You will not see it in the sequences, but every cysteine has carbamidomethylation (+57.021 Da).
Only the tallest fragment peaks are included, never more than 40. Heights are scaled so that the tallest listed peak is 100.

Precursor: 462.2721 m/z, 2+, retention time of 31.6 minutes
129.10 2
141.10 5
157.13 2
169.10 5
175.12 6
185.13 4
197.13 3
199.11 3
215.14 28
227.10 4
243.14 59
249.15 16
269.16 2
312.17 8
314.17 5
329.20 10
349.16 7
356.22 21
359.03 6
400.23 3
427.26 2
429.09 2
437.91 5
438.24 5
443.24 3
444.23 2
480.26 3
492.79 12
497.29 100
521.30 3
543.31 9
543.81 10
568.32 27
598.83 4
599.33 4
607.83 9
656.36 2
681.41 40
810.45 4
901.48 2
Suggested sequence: LELAPAPGR
Posterior probability: 0.99
Modifications: none
Formula: C41H70N12O12
Share of listed intensity explained: 78%
Bonds covered: 7 of 8
Neutral mass: 922.530 Da
Stretches of unproven order: P7-G8
Ions assigned: 141.10 is int. AP-CO | 157.13 is int. LA-CO | 169.10 is int. AP | 175.12 is y1 | 185.13 is int. LA | 215.14 is a2 | 243.14 is b2 | 249.15 is y5^2 | 312.17 is y3-NH3 | 314.17 is int. ELA | 329.20 is y3 | 356.22 is b3 | 400.23 is y4 | 427.26 is b4 | 480.26 is y5-NH3 | 497.29 is y5 | 568.32 is y6 | 681.41 is y7 | 810.45 is y8

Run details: The sample under study is from Homo sapiens. The fragments were produced by HCD.